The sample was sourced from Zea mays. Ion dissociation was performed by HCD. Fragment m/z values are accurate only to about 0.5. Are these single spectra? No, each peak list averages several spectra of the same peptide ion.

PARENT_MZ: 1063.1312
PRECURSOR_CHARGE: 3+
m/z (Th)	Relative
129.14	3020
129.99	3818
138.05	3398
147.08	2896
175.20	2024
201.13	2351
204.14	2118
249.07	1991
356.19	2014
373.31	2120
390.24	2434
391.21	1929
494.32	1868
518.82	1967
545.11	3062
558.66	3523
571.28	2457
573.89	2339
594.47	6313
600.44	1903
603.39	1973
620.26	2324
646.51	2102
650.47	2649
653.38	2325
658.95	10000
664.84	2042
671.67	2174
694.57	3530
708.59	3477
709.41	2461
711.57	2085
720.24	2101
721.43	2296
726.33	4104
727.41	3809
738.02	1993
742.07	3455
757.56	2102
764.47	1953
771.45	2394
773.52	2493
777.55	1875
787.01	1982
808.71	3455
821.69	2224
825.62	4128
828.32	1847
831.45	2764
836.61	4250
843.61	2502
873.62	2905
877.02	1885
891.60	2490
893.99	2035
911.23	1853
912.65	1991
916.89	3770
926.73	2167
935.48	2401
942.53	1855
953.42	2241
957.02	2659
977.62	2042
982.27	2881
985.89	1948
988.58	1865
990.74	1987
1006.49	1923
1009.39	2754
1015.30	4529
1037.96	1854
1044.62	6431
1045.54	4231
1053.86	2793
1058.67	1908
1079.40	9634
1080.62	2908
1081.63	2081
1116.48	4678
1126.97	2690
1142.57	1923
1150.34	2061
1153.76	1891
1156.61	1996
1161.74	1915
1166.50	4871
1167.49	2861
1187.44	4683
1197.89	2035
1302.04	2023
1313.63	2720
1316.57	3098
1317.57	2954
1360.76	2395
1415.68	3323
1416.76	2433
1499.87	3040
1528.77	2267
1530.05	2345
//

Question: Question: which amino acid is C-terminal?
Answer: Lysine, K.

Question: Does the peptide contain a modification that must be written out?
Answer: Yes, the peptide is modified: carbamidomethylation on C15 and oxidation on M18.

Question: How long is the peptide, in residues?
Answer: Length: 29 residues.

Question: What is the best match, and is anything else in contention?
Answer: SNSGNHEVQYAEVLC(+57.02)SVM(+15.99)SPSSSTTEENK
ID confidence: 99%

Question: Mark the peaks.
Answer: 147.08 is y1, 390.24 is y3, 620.26 is y5, 721.43 is y6, 982.27 is y9, 1079.40 is y10, 1166.50 is y11, 1313.63 is y12, 1499.87 is y14, 726.33 is b7, 825.62 is b8, 953.42 is b9, 1116.48 is b10, 558.66 is b10(2+), 1187.44 is b11, 594.47 is b11(2+), 1316.57 is b12, 658.95 is b12(2+), 1415.68 is b13, 708.59 is b13(2+), 1528.77 is b14, 129.14 is y1-H2O, 935.48 is b9-H2O, 1167.49 is y11 iso1, 1317.57 is b12 iso1, 1416.76 is b13 iso1

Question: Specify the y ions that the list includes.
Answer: y1, y3, y5, y6, y9, y10, y11, y12 and y14.